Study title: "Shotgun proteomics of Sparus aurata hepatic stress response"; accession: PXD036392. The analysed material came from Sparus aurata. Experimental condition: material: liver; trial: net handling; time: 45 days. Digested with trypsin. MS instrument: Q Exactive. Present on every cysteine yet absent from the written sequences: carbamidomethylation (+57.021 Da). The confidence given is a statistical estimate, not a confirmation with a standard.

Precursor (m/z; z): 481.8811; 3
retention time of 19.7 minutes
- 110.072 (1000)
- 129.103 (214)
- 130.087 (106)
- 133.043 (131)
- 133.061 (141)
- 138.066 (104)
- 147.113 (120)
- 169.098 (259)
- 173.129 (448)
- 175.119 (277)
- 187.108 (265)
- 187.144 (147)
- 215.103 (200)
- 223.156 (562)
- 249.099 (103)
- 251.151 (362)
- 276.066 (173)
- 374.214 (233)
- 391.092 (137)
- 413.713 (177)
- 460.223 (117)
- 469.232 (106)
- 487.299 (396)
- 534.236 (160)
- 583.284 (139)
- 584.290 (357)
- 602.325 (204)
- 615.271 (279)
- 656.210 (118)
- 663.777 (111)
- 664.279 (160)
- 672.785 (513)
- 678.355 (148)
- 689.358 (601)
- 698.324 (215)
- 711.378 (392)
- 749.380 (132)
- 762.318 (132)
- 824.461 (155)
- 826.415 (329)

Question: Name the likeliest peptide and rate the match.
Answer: VDCDQHSDIAQR
Estimated confidence: high
Other candidates: none in contention

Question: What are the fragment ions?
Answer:
- y1, 175.119
- y3, 374.214
- y4, 487.299
- y5, 602.325
- y6, 689.358
- y7, 826.415
- y7++, 413.713
- y10++, 615.271
- y11++, 672.785
- b2, 215.103
- y8-NH3++, 469.232
- y11-H2O++, 663.777
- a2, 187.108
- internal DC, 276.066
- internal DCD, 391.092
- immonium H, 110.072
- immonium C(cam), 133.043
- y11-H2O++ isotope, 664.279

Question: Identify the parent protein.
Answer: Endoplasmic reticulum protein 44 (ERP44, A0A671UG09), residues 91 to 102.